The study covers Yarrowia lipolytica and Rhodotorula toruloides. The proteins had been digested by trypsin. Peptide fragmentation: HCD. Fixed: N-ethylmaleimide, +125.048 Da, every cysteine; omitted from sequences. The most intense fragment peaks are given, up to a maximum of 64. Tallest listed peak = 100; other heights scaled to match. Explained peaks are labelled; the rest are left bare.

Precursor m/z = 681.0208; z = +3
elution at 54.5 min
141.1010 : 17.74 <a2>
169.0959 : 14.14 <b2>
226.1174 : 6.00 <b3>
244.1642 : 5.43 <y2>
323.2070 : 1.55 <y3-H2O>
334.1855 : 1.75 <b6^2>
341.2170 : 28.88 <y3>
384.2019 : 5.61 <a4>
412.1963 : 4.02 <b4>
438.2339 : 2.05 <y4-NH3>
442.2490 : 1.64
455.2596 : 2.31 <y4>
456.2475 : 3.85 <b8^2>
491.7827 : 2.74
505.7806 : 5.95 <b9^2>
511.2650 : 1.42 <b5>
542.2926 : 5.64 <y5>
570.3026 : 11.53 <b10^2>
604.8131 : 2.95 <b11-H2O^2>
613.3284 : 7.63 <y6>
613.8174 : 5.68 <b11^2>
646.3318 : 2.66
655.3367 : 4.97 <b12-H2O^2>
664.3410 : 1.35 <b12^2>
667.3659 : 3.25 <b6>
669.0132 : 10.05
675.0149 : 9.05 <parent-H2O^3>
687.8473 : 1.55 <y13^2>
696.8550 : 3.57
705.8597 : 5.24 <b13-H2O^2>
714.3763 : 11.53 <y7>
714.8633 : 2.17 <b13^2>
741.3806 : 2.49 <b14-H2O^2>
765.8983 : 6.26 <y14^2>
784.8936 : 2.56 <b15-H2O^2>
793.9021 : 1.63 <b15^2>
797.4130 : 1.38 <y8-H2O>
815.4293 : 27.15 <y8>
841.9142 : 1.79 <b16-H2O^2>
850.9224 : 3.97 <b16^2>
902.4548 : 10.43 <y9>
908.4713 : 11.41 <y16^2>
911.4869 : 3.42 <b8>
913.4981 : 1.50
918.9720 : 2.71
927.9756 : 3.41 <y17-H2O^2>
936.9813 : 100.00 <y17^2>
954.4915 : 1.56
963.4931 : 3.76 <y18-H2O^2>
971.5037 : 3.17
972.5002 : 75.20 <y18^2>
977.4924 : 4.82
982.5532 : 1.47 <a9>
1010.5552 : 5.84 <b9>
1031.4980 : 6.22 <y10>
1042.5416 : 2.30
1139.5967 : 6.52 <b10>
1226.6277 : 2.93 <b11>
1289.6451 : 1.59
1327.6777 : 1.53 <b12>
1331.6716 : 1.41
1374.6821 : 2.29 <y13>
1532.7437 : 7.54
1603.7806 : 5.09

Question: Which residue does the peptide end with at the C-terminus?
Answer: Lysine, i.e. K.

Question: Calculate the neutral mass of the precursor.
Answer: 2040.041 Da, from (m/z − 1.00728) × 3.

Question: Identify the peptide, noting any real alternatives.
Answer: {"PAGWVRPFVESTTASNPPK": "99%"}

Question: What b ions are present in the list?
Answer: b2, b3, b4, b5, b6, b8, b9, b10, b11, b12, b13, b15 and b16.

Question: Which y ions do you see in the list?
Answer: y2, y3, y4, y5, y6, y7, y8, y9, y10, y13, y14, y16, y17 and y18.

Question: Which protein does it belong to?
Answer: BY PROTMAP: gi|472587165|gb|EMS24664.1| zinc metalloprotease [Rhodosporidium toruloides NP11] gi|647394648|emb|CDR35881.1| RHTO0S01e09296g1_1 [Rhodosporidium toruloides] (FGENESH: predicted gene_2.470, A0A0K3CA83, Rhodotorula toruloides), residues 271 to 289; the same sequence is also encoded elsewhere (other genes: 1).